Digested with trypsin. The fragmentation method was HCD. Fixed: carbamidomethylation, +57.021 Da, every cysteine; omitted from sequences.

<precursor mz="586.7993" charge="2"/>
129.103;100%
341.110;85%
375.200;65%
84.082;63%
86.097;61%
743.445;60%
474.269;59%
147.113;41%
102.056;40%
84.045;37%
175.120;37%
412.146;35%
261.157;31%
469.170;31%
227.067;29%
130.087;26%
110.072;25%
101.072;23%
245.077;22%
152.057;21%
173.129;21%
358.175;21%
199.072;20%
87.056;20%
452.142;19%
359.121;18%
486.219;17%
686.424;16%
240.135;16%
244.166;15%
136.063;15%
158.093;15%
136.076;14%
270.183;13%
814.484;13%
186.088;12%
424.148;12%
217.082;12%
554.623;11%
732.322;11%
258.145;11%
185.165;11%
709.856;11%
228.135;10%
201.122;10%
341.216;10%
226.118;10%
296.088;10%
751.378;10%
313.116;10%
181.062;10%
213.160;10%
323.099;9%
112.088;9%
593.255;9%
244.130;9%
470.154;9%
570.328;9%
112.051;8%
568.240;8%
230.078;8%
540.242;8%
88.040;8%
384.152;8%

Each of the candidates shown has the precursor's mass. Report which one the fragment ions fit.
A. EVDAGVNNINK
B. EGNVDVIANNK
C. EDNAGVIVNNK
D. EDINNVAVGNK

Final answer: C, EDNAGVIVNNK. Match counts for b and y ions: 2 for A, 3 for B, 9 for C and 3 for D.

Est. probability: 99%
Fragment annotation: imm(E-H2O) 84.045; imm(K-NH3) 84.082; imm(L/I) 86.097; imm(N) 87.056; imm(D) 88.040; a1 102.056; y1-H2O 129.103; y1-NH3 130.087; y1 147.113; int NA-CO 158.093; int VI-CO 185.165; int NA 186.088; int VI 213.160; a2 217.082; b2-H2O 227.067; int AGV 228.135; int DN 230.078; y2-NH3 244.130; b2 245.077; y2 261.157; int GVI 270.183; b3-H2O 341.110; int AGVI 341.216; y3-NH3 358.175; b3 359.121; y3 375.200; b4-H2O 412.146; b5-H2O 469.170; b5-NH3 470.154; y4 474.269; b6-H2O 568.240; y5-NH3 570.328; y6 686.424; y7 743.445; y8 814.484